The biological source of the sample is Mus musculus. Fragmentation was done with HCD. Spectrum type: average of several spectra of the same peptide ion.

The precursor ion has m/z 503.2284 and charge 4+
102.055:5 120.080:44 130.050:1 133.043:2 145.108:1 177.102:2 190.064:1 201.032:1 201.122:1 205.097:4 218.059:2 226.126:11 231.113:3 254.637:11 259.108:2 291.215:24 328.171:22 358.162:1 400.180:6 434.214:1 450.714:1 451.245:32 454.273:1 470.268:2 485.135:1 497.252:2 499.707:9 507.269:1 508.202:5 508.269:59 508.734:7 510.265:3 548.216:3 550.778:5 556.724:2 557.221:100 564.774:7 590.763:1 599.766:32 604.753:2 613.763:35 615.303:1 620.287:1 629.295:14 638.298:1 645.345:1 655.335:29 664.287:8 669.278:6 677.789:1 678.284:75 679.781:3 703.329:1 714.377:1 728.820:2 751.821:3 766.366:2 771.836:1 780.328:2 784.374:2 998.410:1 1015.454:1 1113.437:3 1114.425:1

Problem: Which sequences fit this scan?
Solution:
#1 (itraq4)-IYSHS(ph)GEDIEFGC(cam)K(itraq4) - 0.90
#2 (itraq4)-IYS(ph)HSGEDIEFGC(cam)K(itraq4) - 0.10
The site of the modification is ambiguous.

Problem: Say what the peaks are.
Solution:
ion	m/z
imm E	102.055
imm F	120.080
imm C(cam)	133.043
cleaved tag	145.108
internal-FG-CO	177.102
internal-GC(cam)-CO	190.064
internal-FG	205.097
internal-GC(cam)	218.059
y2++	226.126
y3++	254.637
y1	291.215
y4++	328.171
internal-EDI	358.162
y2-NH3	434.214
y2	451.245
b7++	499.707
b8-H2O++	548.216
b8++	557.221
b9-H3PO4++	564.774
b9-H2O++	604.753
b9++	613.763
b10-H3PO4++	629.295
b4	645.345
y4	655.335
b10-H2O++	669.278
b10++	678.284
b11++	751.821
y5-H2O	766.366
b12++	780.328
y5	784.374
b7	998.410
b8-H3PO4	1015.454
b8	1113.437
b8 isotope	1114.425

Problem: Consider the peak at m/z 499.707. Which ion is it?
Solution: What appears at m/z 499.707 is b7++, namely the first 7 residues (IYSHSGE), charge 2+.

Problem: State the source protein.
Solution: Complement factor H (Cfh, P06909), residues 1194 to 1207.

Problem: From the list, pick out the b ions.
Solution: b4, b7, b8, b9, b10, b11 and b12.

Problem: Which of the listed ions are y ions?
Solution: y1, y2, y3, y4 and y5.